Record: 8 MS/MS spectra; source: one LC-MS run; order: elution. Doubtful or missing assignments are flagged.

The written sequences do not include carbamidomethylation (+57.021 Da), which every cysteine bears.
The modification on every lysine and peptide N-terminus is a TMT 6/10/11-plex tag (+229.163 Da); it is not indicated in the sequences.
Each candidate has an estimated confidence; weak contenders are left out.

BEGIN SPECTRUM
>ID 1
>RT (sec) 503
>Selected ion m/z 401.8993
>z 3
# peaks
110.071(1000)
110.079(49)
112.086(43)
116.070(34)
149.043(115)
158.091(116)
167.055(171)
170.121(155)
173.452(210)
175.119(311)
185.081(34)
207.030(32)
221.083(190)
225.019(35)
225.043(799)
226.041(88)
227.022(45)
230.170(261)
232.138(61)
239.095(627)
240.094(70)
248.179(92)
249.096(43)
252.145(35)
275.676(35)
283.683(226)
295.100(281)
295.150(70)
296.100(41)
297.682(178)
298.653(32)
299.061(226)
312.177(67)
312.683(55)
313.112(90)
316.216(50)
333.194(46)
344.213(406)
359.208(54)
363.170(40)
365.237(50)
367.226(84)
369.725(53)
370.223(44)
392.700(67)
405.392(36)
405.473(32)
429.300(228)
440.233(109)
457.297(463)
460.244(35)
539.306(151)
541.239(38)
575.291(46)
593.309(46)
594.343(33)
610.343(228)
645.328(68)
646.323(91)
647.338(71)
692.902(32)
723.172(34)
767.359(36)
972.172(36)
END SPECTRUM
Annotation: 175.12 [y1 +R], 312.18 [y2 +H], 440.23 [y3 +Q], 539.31 [y4 +V], 610.34 [y5 +A], 344.21 [b1 +N], 457.30 [b2 +L], 297.68 [b3²⁺ +H], 158.09 [y1-NH3], 295.15 [y2-NH3], 593.31 [y5-NH3], 316.22 [a1], 429.30 [a2], 110.07 [imm. H], 112.09 [imm. R-NH3], 230.17 [tag ion]
Plausible peptides:
  NLHAVQHR	more likely than not

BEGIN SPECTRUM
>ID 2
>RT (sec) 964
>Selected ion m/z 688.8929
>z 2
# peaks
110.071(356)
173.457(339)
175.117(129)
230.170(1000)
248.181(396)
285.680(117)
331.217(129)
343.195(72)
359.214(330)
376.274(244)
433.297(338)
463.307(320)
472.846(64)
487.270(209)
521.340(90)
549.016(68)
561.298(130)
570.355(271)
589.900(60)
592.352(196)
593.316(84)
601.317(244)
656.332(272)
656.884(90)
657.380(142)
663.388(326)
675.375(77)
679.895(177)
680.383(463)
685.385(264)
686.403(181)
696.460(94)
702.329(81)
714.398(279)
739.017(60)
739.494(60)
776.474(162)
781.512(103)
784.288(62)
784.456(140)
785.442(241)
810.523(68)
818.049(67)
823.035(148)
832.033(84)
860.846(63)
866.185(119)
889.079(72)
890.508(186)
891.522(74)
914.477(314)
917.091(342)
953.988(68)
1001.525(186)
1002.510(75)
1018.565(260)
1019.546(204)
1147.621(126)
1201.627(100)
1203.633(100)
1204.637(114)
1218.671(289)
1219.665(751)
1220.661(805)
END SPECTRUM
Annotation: 376.27 [y1 +K], 463.31 [y2 +S], 592.35 [y3 +E], 890.51 [y6 +ANL], 1018.57 [y7 +Q], 359.21 [b1 +E], 487.27 [b2 +Q], 785.44 [b5 +ANL], 914.48 [b6 +E], 1001.53 [b7 +S], 331.22 [a1], 679.90 [p-H2O²⁺], 680.38 [p-NH3²⁺], 230.17 [tag ion]
Plausible peptides:
  EQANLESK	about even

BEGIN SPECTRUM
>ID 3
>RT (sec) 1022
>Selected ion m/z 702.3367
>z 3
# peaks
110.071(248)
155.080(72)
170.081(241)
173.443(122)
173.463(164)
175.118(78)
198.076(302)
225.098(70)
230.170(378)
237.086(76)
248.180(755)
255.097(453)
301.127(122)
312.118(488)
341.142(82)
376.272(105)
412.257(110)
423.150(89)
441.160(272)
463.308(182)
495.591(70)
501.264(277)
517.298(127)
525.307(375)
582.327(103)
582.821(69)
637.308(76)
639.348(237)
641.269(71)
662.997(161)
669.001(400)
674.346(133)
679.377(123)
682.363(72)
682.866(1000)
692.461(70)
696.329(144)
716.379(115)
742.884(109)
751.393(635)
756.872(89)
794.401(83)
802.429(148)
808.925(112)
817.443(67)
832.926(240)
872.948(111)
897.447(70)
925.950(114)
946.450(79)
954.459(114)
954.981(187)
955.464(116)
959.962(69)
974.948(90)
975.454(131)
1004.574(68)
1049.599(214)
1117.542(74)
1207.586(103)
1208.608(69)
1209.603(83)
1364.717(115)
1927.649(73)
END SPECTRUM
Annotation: -
Plausible peptides: no reliable match

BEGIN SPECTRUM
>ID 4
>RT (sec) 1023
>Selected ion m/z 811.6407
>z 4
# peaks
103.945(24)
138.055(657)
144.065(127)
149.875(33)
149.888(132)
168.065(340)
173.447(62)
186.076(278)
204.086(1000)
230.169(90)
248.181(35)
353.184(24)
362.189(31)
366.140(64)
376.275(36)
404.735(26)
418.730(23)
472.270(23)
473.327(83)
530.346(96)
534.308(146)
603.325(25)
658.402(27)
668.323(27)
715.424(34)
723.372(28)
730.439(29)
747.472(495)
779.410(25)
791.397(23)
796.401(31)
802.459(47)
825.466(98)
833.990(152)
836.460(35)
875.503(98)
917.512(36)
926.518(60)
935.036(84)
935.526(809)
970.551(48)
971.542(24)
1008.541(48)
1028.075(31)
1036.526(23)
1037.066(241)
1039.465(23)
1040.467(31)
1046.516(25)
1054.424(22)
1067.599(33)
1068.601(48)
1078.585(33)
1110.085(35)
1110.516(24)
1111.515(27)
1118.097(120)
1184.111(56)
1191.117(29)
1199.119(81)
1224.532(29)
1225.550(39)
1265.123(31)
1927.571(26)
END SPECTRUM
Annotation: -
Plausible peptides: no confident match

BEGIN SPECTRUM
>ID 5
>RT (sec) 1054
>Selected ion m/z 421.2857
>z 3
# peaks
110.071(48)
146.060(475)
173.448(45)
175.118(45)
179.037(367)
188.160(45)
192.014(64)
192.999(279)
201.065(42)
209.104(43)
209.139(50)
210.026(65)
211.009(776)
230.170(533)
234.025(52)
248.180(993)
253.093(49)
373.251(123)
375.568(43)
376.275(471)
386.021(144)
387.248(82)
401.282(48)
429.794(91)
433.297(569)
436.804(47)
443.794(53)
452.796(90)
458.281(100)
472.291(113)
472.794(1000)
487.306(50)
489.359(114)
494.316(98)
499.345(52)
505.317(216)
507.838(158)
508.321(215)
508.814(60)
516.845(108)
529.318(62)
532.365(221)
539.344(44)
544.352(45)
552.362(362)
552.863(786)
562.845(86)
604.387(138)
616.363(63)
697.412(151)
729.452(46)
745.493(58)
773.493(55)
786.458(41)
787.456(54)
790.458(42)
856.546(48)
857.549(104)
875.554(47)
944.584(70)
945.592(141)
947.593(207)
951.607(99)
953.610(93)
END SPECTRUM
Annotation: -
Plausible peptides: none found

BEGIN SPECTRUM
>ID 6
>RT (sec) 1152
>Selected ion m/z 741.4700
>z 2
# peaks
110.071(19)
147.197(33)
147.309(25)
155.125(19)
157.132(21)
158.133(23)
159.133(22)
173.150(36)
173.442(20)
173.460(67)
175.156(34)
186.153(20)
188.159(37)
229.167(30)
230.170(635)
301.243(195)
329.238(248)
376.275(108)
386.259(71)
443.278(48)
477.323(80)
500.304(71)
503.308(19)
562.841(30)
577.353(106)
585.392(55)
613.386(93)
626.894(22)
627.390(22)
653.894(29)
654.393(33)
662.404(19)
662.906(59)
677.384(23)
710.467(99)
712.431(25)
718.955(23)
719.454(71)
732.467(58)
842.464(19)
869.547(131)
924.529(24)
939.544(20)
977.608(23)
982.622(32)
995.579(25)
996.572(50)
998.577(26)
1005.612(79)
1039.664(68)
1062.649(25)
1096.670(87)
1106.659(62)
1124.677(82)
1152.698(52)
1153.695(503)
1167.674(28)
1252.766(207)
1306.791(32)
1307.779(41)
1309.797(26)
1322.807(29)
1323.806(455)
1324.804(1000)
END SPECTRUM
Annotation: -
Plausible peptides: no peptide assigned

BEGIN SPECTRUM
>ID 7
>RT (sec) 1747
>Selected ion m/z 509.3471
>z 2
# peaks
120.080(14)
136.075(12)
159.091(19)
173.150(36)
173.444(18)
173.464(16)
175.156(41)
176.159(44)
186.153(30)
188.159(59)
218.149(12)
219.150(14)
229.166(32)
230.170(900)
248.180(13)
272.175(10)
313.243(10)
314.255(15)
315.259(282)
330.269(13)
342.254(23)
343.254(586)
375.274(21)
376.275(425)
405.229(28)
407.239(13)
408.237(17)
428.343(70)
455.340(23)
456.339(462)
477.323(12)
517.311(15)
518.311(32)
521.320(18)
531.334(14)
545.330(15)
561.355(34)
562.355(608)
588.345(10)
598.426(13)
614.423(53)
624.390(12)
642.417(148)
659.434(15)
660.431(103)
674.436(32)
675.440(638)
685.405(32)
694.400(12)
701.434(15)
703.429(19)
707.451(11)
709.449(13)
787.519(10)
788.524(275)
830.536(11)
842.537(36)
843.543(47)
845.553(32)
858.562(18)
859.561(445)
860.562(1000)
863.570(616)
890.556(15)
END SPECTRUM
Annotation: -
Plausible peptides: no peptide assigned

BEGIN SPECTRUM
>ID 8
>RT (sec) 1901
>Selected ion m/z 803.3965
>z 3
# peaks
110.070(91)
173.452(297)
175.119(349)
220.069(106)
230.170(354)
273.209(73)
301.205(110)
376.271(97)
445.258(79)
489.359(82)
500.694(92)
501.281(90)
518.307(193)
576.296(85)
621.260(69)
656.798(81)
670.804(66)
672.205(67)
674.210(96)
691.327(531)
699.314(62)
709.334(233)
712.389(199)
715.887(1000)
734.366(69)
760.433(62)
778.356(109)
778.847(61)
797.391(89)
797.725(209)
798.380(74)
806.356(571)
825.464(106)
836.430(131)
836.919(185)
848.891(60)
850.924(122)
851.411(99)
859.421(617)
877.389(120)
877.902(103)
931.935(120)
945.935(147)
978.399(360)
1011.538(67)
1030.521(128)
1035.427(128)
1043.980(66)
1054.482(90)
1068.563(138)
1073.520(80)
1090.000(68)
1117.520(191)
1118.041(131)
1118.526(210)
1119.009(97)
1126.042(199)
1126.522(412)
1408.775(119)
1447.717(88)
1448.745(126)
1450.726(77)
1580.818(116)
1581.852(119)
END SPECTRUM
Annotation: -
Plausible peptides: none found

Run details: Species: Arabidopsis thaliana. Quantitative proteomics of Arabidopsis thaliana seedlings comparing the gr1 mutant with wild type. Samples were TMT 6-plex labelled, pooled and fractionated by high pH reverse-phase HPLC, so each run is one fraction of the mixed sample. Sample conditions: material: seedling. The proteins had been digested by trypsin. Mass spectrometer: Q Exactive. Fragmentation method: HCD.